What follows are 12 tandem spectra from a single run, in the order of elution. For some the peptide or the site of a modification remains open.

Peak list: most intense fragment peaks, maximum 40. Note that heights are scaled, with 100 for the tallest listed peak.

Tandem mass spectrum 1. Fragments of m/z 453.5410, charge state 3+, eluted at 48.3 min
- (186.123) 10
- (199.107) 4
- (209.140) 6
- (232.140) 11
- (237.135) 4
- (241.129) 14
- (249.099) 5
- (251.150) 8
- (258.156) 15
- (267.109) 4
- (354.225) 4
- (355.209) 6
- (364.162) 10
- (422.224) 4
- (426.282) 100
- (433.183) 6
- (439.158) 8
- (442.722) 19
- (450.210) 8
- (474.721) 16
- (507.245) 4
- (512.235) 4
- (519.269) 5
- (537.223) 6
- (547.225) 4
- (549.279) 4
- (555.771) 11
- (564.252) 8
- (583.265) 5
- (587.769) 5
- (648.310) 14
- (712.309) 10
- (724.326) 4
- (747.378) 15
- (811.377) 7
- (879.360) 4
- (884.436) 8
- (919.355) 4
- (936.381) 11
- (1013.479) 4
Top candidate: TAIHGEDANW[Dioxidation]GR
Estimated confidence: probable
Formula: C56H83N19O21
Precursor error: +0.1 ppm
Annotation:
- (186.123) 10 [unassigned]
- (199.107) 4 [unassigned]
- (209.140) 6 [unassigned]
- (232.140) 11 [y2]
- (237.135) 4 [unassigned]
- (241.129) 14 [unassigned]
- (249.099) 5 [unassigned]
- (251.150) 8 [unassigned]
- (258.156) 15 [unassigned]
- (267.109) 4 [unassigned]
- (354.225) 4 [unassigned]
- (355.209) 6 [unassigned]
- (364.162) 10 [unassigned]
- (422.224) 4 [unassigned]
- (426.282) 100 [unassigned]
- (433.183) 6 [y3-NH3]
- (439.158) 8 [unassigned]
- (442.722) 19 [unassigned]
- (450.210) 8 [y3]
- (474.721) 16 [unassigned]
- (507.245) 4 [unassigned]
- (512.235) 4 [unassigned]
- (519.269) 5 [unassigned]
- (537.223) 6 [y9²⁺]
- (547.225) 4 [y4-NH3]
- (549.279) 4 [unassigned]
- (555.771) 11 [unassigned]
- (564.252) 8 [y4]
- (583.265) 5 [unassigned]
- (587.769) 5 [unassigned]
- (648.310) 14 [unassigned]
- (712.309) 10 [unassigned]
- (724.326) 4 [b7]
- (747.378) 15 [unassigned]
- (811.377) 7 [unassigned]
- (879.360) 4 [y7]
- (884.436) 8 [unassigned]
- (919.355) 4 [y8-NH3]
- (936.381) 11 [y8]
- (1013.479) 4 [unassigned]

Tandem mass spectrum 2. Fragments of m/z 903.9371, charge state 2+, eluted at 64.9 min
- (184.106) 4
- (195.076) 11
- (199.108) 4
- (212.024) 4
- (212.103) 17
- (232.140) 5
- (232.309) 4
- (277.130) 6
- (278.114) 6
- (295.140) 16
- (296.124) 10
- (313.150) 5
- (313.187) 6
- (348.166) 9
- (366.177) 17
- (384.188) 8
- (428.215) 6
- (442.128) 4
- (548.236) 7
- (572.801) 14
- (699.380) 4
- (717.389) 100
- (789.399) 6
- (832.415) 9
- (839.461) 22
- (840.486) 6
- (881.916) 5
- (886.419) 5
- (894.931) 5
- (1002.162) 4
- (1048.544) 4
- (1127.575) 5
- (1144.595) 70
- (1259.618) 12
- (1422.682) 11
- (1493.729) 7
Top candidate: NPTAYDPSKDPSSSLAR as its M+1 isotope
Estimated confidence: probable
Formula: C76H120N22O29
Annotation:
- (184.106) 4 [a2]
- (195.076) 11 [b2-NH3]
- (199.108) 4 [internal PT]
- (212.024) 4 [unassigned]
- (212.103) 17 [b2]
- (232.140) 5 [unassigned]
- (232.309) 4 [unassigned]
- (277.130) 6 [unassigned]
- (278.114) 6 [unassigned]
- (295.140) 16 [b3-H2O]
- (296.124) 10 [b3-NH3]
- (313.150) 5 [b3]
- (313.187) 6 [internal PSK]
- (348.166) 9 [unassigned]
- (366.177) 17 [b4-H2O]
- (384.188) 8 [b4]
- (428.215) 6 [internal DPSK]
- (442.128) 4 [unassigned]
- (548.236) 7 [internal PTAYD]
- (572.801) 14 [y11²⁺]
- (699.380) 4 [y7-H2O]
- (717.389) 100 [y7]
- (789.399) 6 [unassigned]
- (832.415) 9 [y8]
- (839.461) 22 [unassigned]
- (840.486) 6 [unassigned]
- (881.916) 5 [unassigned]
- (886.419) 5 [unassigned]
- (894.931) 5 [precursor-NH3²⁺]
- (1002.162) 4 [unassigned]
- (1048.544) 4 [unassigned]
- (1127.575) 5 [y11-NH3]
- (1144.595) 70 [y11]
- (1259.618) 12 [y12]
- (1422.682) 11 [y13]
- (1493.729) 7 [y14]

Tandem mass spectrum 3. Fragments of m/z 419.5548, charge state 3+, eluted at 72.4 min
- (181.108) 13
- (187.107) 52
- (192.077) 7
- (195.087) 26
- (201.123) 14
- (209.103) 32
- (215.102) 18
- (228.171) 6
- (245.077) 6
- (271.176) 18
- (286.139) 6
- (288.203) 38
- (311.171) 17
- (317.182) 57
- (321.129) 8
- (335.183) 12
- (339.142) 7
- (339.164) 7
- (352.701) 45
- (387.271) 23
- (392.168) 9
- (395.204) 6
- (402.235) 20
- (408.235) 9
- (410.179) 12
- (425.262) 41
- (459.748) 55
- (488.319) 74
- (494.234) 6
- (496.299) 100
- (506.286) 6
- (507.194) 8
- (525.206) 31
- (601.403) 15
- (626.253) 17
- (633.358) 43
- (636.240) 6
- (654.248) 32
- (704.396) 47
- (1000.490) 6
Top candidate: HGGSADEITVIR as its M+2 isotope
Estimated confidence: secure
Formula: C52H87N17O19
Annotation:
- (181.108) 13 [unassigned]
- (187.107) 52 [unassigned]
- (192.077) 7 [unassigned]
- (195.087) 26 [b2]
- (201.123) 14 [unassigned]
- (209.103) 32 [unassigned]
- (215.102) 18 [unassigned]
- (228.171) 6 [unassigned]
- (245.077) 6 [unassigned]
- (271.176) 18 [y2-NH3]
- (286.139) 6 [unassigned]
- (288.203) 38 [y2]
- (311.171) 17 [unassigned]
- (317.182) 57 [unassigned]
- (321.129) 8 [b4-H2O]
- (335.183) 12 [y9³⁺]
- (339.142) 7 [b4]
- (339.164) 7 [unassigned]
- (352.701) 45 [unassigned]
- (387.271) 23 [y3]
- (392.168) 9 [b5-H2O]
- (395.204) 6 [unassigned]
- (402.235) 20 [unassigned]
- (408.235) 9 [unassigned]
- (410.179) 12 [b5]
- (425.262) 41 [unassigned]
- (459.748) 55 [unassigned]
- (488.319) 74 [y4]
- (494.234) 6 [unassigned]
- (496.299) 100 [unassigned]
- (506.286) 6 [unassigned]
- (507.194) 8 [b6-H2O]
- (525.206) 31 [b6]
- (601.403) 15 [y5]
- (626.253) 17 [a7]
- (633.358) 43 [unassigned]
- (636.240) 6 [b7-H2O]
- (654.248) 32 [b7]
- (704.396) 47 [unassigned]
- (1000.490) 6 [unassigned]

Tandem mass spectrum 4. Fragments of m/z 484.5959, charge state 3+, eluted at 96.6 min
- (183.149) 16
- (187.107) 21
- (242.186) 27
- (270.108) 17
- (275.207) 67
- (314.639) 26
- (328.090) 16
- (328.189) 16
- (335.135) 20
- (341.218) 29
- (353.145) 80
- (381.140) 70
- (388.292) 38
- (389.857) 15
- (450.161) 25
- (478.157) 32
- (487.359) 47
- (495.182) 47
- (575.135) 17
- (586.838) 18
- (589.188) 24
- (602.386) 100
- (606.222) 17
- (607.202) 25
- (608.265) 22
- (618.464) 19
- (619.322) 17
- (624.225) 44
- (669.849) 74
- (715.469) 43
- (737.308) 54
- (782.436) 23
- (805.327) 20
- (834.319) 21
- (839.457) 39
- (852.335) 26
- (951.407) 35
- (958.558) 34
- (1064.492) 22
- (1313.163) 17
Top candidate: IPN[Ammonia-loss]GENELDVLKK
Estimated confidence: favoured
Annotation:
- (183.149) 16 [a2]
- (187.107) 21 [unassigned]
- (242.186) 27 [unassigned]
- (270.108) 17 [unassigned]
- (275.207) 67 [y2]
- (314.639) 26 [unassigned]
- (328.090) 16 [unassigned]
- (328.189) 16 [internal LDV]
- (335.135) 20 [unassigned]
- (341.218) 29 [unassigned]
- (353.145) 80 [unassigned]
- (381.140) 70 [internal PN[Ammonia-loss]GE]
- (388.292) 38 [y3]
- (389.857) 15 [unassigned]
- (450.161) 25 [unassigned]
- (478.157) 32 [unassigned]
- (487.359) 47 [y4]
- (495.182) 47 [internal PN[Ammonia-loss]GEN]
- (575.135) 17 [unassigned]
- (586.838) 18 [unassigned]
- (589.188) 24 [unassigned]
- (602.386) 100 [y5]
- (606.222) 17 [unassigned]
- (607.202) 25 [unassigned]
- (608.265) 22 [b6]
- (618.464) 19 [unassigned]
- (619.322) 17 [unassigned]
- (624.225) 44 [internal PN[Ammonia-loss]GENE]
- (669.849) 74 [y12²⁺]
- (715.469) 43 [y6]
- (737.308) 54 [b7]
- (782.436) 23 [unassigned]
- (805.327) 20 [unassigned]
- (834.319) 21 [unassigned]
- (839.457) 39 [unassigned]
- (852.335) 26 [unassigned]
- (951.407) 35 [unassigned]
- (958.558) 34 [y8]
- (1064.492) 22 [b10]
- (1313.163) 17 [unassigned]

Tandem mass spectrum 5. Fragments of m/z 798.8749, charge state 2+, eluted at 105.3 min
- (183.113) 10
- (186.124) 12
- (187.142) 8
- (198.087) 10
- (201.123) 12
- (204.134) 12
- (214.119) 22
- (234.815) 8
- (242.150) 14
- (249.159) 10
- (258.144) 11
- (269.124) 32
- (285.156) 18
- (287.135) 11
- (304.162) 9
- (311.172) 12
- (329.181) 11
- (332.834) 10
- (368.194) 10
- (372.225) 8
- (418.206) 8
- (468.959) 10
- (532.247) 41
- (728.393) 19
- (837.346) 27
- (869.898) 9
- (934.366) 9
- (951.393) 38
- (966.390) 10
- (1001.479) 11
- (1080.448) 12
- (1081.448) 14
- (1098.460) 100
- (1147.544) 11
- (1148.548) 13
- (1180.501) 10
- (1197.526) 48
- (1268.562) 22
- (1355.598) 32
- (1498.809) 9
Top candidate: GAISAVFNSW[Dioxidation]NNER
Estimated confidence: probable
Formula: C68H101N21O24
Precursor error: +1.5 ppm
Annotation:
- (183.113) 10 [internal IS-H2O]
- (186.124) 12 [unassigned]
- (187.142) 8 [unassigned]
- (198.087) 10 [unassigned]
- (201.123) 12 [internal IS]
- (204.134) 12 [unassigned]
- (214.119) 22 [unassigned]
- (234.815) 8 [unassigned]
- (242.150) 14 [b3]
- (249.159) 10 [unassigned]
- (258.144) 11 [internal SAV]
- (269.124) 32 [unassigned]
- (285.156) 18 [unassigned]
- (287.135) 11 [y2-NH3]
- (304.162) 9 [y2]
- (311.172) 12 [b4-H2O]
- (329.181) 11 [b4]
- (332.834) 10 [unassigned]
- (368.194) 10 [unassigned]
- (372.225) 8 [unassigned]
- (418.206) 8 [y3]
- (468.959) 10 [unassigned]
- (532.247) 41 [y4]
- (728.393) 19 [unassigned]
- (837.346) 27 [y6]
- (869.898) 9 [unassigned]
- (934.366) 9 [y7-NH3]
- (951.393) 38 [y7]
- (966.390) 10 [unassigned]
- (1001.479) 11 [unassigned]
- (1080.448) 12 [y8-H2O]
- (1081.448) 14 [y8-H2O+i]
- (1098.460) 100 [y8]
- (1147.544) 11 [unassigned]
- (1148.548) 13 [unassigned]
- (1180.501) 10 [y9-NH3]
- (1197.526) 48 [y9]
- (1268.562) 22 [y10]
- (1355.598) 32 [y11]
- (1498.809) 9 [unassigned]

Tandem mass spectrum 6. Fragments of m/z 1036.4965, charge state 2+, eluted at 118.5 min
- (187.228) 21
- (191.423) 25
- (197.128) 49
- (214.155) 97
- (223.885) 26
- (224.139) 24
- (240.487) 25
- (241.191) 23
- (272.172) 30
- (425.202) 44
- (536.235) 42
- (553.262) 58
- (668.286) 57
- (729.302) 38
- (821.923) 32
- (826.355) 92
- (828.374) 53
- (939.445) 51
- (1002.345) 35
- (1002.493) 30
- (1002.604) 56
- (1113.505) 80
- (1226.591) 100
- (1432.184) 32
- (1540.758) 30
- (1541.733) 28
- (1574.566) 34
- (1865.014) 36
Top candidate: QLSSDTNVLSSLSADQYDK as its M+1 isotope
Estimated confidence: probable
Formula: C86H139N23O36
Annotation:
- (187.228) 21 [unassigned]
- (191.423) 25 [unassigned]
- (197.128) 49 [unassigned]
- (214.155) 97 [a2]
- (223.885) 26 [unassigned]
- (224.139) 24 [b2-H2O]
- (240.487) 25 [unassigned]
- (241.191) 23 [unassigned]
- (272.172) 30 [unassigned]
- (425.202) 44 [y3]
- (536.235) 42 [y4-NH3]
- (553.262) 58 [y4]
- (668.286) 57 [y5]
- (729.302) 38 [b7-NH3]
- (821.923) 32 [unassigned]
- (826.355) 92 [y7]
- (828.374) 53 [b8-NH3]
- (939.445) 51 [y8]
- (1002.345) 35 [unassigned]
- (1002.493) 30 [unassigned]
- (1002.604) 56 [unassigned]
- (1113.505) 80 [y10]
- (1226.591) 100 [y11]
- (1432.184) 32 [unassigned]
- (1540.758) 30 [y14]
- (1541.733) 28 [unassigned]
- (1574.566) 34 [unassigned]
- (1865.014) 36 [unassigned]

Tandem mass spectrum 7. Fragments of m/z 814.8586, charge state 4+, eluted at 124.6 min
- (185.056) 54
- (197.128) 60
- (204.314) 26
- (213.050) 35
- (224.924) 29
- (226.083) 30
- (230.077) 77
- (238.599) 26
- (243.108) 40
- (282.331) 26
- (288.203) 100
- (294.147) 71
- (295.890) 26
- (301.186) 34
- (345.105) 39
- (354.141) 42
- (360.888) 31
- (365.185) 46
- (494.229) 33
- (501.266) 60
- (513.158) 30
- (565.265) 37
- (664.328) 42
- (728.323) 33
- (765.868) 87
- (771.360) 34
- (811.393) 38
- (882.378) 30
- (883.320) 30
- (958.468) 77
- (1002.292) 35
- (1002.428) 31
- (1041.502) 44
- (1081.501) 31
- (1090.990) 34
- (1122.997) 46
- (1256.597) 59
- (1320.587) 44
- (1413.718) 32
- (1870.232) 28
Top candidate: DNDNAQNQIGYLYHHGWGVETDYAEAM[Oxidation]K as its M+1 isotope
Estimated confidence: probable
Formula: C141H199N39O49S
Annotation:
- (185.056) 54 [unassigned]
- (197.128) 60 [unassigned]
- (204.314) 26 [unassigned]
- (213.050) 35 [b2-NH3]
- (224.924) 29 [unassigned]
- (226.083) 30 [unassigned]
- (230.077) 77 [b2]
- (238.599) 26 [unassigned]
- (243.108) 40 [unassigned]
- (282.331) 26 [unassigned]
- (288.203) 100 [unassigned]
- (294.147) 71 [y2]
- (295.890) 26 [unassigned]
- (301.186) 34 [y3-CH4SO]
- (345.105) 39 [b3]
- (354.141) 42 [unassigned]
- (360.888) 31 [unassigned]
- (365.185) 46 [y3]
- (494.229) 33 [y4]
- (501.266) 60 [y5-CH4SO]
- (513.158) 30 [b5-NH3]
- (565.265) 37 [y5]
- (664.328) 42 [y6-CH4SO]
- (728.323) 33 [y6]
- (765.868) 87 [unassigned]
- (771.360) 34 [unassigned]
- (811.393) 38 [unassigned]
- (882.378) 30 [unassigned]
- (883.320) 30 [b8-NH3]
- (958.468) 77 [unassigned]
- (1002.292) 35 [unassigned]
- (1002.428) 31 [unassigned]
- (1041.502) 44 [unassigned]
- (1081.501) 31 [unassigned]
- (1090.990) 34 [unassigned]
- (1122.997) 46 [unassigned]
- (1256.597) 59 [unassigned]
- (1320.587) 44 [unassigned]
- (1413.718) 32 [unassigned]
- (1870.232) 28 [unassigned]

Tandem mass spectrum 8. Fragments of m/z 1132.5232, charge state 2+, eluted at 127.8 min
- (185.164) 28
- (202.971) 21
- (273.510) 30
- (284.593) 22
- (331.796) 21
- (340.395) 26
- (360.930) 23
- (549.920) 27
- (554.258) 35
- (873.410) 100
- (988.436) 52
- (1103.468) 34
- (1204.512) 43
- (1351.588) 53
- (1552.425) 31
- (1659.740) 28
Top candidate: LVLSDNDGVFTDN[Deamidated]GVYYSER
Estimated confidence: probable
Formula: C99H146N24O37
Precursor error: +1.7 ppm
Annotation:
- (185.164) 28 [a2]
- (202.971) 21 [unassigned]
- (273.510) 30 [unassigned]
- (284.593) 22 [unassigned]
- (331.796) 21 [unassigned]
- (340.395) 26 [unassigned]
- (360.930) 23 [unassigned]
- (549.920) 27 [unassigned]
- (554.258) 35 [y4]
- (873.410) 100 [y7]
- (988.436) 52 [y8]
- (1103.468) 34 [y9]
- (1204.512) 43 [y10]
- (1351.588) 53 [y11]
- (1552.425) 31 [unassigned]
- (1659.740) 28 [unassigned]

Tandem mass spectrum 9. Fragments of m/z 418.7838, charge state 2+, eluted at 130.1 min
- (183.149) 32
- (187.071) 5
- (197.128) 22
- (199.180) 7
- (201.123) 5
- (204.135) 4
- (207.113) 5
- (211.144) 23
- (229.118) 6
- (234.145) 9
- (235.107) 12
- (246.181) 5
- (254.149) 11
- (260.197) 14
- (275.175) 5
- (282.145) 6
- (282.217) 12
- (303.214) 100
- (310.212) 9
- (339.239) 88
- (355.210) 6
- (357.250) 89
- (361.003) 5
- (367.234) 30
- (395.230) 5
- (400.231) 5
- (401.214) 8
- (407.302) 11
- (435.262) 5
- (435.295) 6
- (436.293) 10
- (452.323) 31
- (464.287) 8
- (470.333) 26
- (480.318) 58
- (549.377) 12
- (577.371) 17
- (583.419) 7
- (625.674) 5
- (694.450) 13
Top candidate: GLT[Dehydrated]LIPLK
Estimated confidence: probable
Formula: C41H73N9O9
Precursor error: -0.1 ppm
Annotation:
- (183.149) 32 [unassigned]
- (187.071) 5 [unassigned]
- (197.128) 22 [unassigned]
- (199.180) 7 [unassigned]
- (201.123) 5 [unassigned]
- (204.135) 4 [unassigned]
- (207.113) 5 [unassigned]
- (211.144) 23 [unassigned]
- (229.118) 6 [unassigned]
- (234.145) 9 [unassigned]
- (235.107) 12 [unassigned]
- (246.181) 5 [unassigned]
- (254.149) 11 [b3]
- (260.197) 14 [y2]
- (275.175) 5 [unassigned]
- (282.145) 6 [unassigned]
- (282.217) 12 [unassigned]
- (303.214) 100 [unassigned]
- (310.212) 9 [internal LT[Dehydrated]L]
- (339.239) 88 [y3-H2O]
- (355.210) 6 [unassigned]
- (357.250) 89 [y3]
- (361.003) 5 [unassigned]
- (367.234) 30 [b4]
- (395.230) 5 [unassigned]
- (400.231) 5 [unassigned]
- (401.214) 8 [unassigned]
- (407.302) 11 [unassigned]
- (435.262) 5 [unassigned]
- (435.295) 6 [unassigned]
- (436.293) 10 [unassigned]
- (452.323) 31 [y4-H2O]
- (464.287) 8 [unassigned]
- (470.333) 26 [y4]
- (480.318) 58 [b5]
- (549.377) 12 [a6]
- (577.371) 17 [b6]
- (583.419) 7 [y5]
- (625.674) 5 [unassigned]
- (694.450) 13 [unassigned]

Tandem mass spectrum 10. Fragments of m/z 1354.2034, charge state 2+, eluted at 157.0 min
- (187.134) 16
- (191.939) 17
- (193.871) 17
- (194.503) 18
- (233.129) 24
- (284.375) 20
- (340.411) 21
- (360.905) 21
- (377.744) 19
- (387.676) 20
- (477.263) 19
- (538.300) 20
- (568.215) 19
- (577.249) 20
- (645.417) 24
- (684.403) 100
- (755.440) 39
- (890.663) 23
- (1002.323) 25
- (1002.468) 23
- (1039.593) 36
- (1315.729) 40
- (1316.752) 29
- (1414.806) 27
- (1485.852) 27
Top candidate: SVEEPYSTTGGLAVLYGNLAPNGAVVK as its M+1 isotope
Estimated confidence: uncertain
Annotation:
- (187.134) 16 [unassigned]
- (191.939) 17 [unassigned]
- (193.871) 17 [unassigned]
- (194.503) 18 [unassigned]
- (233.129) 24 [unassigned]
- (284.375) 20 [unassigned]
- (340.411) 21 [unassigned]
- (360.905) 21 [unassigned]
- (377.744) 19 [unassigned]
- (387.676) 20 [unassigned]
- (477.263) 19 [unassigned]
- (538.300) 20 [internal PNGAVV]
- (568.215) 19 [unassigned]
- (577.249) 20 [unassigned]
- (645.417) 24 [unassigned]
- (684.403) 100 [y7]
- (755.440) 39 [y8]
- (890.663) 23 [unassigned]
- (1002.323) 25 [unassigned]
- (1002.468) 23 [unassigned]
- (1039.593) 36 [y11]
- (1315.729) 40 [y13]
- (1316.752) 29 [unassigned]
- (1414.806) 27 [y14]
- (1485.852) 27 [y15]

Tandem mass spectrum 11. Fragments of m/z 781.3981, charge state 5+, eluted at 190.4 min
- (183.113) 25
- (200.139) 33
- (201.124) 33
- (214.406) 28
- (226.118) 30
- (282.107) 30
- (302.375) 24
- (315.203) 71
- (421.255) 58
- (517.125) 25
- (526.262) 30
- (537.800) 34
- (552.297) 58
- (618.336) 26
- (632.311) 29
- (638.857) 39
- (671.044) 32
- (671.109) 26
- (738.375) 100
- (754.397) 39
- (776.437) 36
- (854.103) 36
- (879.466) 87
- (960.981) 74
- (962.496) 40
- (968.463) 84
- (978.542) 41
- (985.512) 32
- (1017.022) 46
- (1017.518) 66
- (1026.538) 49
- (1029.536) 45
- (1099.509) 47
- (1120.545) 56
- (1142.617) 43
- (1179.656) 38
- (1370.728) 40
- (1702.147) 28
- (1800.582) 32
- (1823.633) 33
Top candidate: IYGDRPDLVLVEHPDEALKGADALTIMTEWMVFR as its M+2 isotope
Estimated confidence: probable
Formula: C176H274N44O52S2
Annotation:
- (183.113) 25 [unassigned]
- (200.139) 33 [unassigned]
- (201.124) 33 [unassigned]
- (214.406) 28 [unassigned]
- (226.118) 30 [unassigned]
- (282.107) 30 [unassigned]
- (302.375) 24 [unassigned]
- (315.203) 71 [unassigned]
- (421.255) 58 [y3]
- (517.125) 25 [unassigned]
- (526.262) 30 [unassigned]
- (537.800) 34 [unassigned]
- (552.297) 58 [y4]
- (618.336) 26 [unassigned]
- (632.311) 29 [unassigned]
- (638.857) 39 [unassigned]
- (671.044) 32 [unassigned]
- (671.109) 26 [unassigned]
- (738.375) 100 [y5]
- (754.397) 39 [b13²⁺]
- (776.437) 36 [unassigned]
- (854.103) 36 [unassigned]
- (879.466) 87 [unassigned]
- (960.981) 74 [unassigned]
- (962.496) 40 [unassigned]
- (968.463) 84 [y7]
- (978.542) 41 [unassigned]
- (985.512) 32 [unassigned]
- (1017.022) 46 [b18²⁺]
- (1017.518) 66 [b18²⁺+i]
- (1026.538) 49 [unassigned]
- (1029.536) 45 [b9]
- (1099.509) 47 [y8]
- (1120.545) 56 [unassigned]
- (1142.617) 43 [b10]
- (1179.656) 38 [unassigned]
- (1370.728) 40 [b12]
- (1702.147) 28 [unassigned]
- (1800.582) 32 [unassigned]
- (1823.633) 33 [unassigned]

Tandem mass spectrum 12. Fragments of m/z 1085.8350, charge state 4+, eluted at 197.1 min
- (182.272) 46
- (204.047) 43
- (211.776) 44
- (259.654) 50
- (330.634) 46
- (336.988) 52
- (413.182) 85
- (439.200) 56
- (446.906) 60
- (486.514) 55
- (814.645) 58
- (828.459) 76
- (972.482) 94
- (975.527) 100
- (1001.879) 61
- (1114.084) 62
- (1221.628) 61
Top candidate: GYDKFFPTFLAKDGIGWLIGFALLVYLAVM[Oxidation]FPWEIGVK as its M+2 isotope
Estimated confidence: uncertain
Annotation:
- (182.272) 46 [unassigned]
- (204.047) 43 [unassigned]
- (211.776) 44 [unassigned]
- (259.654) 50 [unassigned]
- (330.634) 46 [unassigned]
- (336.988) 52 [unassigned]
- (413.182) 85 [internal PWE]
- (439.200) 56 [unassigned]
- (446.906) 60 [unassigned]
- (486.514) 55 [unassigned]
- (814.645) 58 [unassigned]
- (828.459) 76 [y7]
- (972.482) 94 [b17²⁺]
- (975.527) 100 [y8]
- (1001.879) 61 [unassigned]
- (1114.084) 62 [b20²⁺]
- (1221.628) 61 [y10]

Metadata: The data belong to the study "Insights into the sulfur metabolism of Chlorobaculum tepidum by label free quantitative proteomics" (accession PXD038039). Biological source: Chlorobaculum tepidum TLS. Sample details: material: whole cell lysate; time: 20 hours post incubation. Proteolysis: trypsin. Note that fragmentation was by HCD.